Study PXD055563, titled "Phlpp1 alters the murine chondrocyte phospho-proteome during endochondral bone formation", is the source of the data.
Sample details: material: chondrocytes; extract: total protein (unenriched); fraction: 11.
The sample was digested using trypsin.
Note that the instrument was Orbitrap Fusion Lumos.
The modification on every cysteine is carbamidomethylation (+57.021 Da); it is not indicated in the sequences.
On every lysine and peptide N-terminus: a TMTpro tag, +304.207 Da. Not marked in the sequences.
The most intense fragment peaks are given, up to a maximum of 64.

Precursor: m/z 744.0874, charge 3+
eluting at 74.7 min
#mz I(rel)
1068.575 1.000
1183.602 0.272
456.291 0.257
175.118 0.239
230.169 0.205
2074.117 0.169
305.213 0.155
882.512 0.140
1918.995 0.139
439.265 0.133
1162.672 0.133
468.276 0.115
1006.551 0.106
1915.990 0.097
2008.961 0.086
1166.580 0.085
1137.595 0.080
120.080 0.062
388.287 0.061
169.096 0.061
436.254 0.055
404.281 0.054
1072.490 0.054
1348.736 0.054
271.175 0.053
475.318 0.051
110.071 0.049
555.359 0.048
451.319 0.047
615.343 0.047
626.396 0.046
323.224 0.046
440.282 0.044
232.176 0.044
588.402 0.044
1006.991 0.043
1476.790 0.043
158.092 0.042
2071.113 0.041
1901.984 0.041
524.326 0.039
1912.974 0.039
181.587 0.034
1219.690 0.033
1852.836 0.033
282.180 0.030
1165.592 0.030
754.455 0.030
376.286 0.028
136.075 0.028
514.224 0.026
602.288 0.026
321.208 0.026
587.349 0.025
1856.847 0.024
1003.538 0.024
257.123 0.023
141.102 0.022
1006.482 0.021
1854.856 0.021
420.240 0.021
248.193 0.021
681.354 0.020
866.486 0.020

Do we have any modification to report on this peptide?
Yes, namely deamidation on N4.

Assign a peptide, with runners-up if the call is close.
YFKN(deam)GEQQAVPALR
Confidence in the match: firm, 99%

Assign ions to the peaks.
ion	m/z
y1	175.118
y4	456.291
y5	555.359
y6	626.396
y7	754.455
y8	882.512
y10	1068.575
y11	1183.602
b1	468.276
b2	615.343
b3^2	524.326
b4	1162.672
b5	1219.690
b6	1348.736
b7	1476.790
y1-NH3	158.092
y2-NH3	271.175
y4-NH3	439.265
y11-H2O	1165.592
y11-NH3	1166.580
a1	440.282
a2	587.349
int(PA-CO)	141.102
int(PA)	169.096
int(QQ)	257.123
int(PAL)	282.180
Imm-F	120.080
Imm-Y	136.075
whole tag	305.213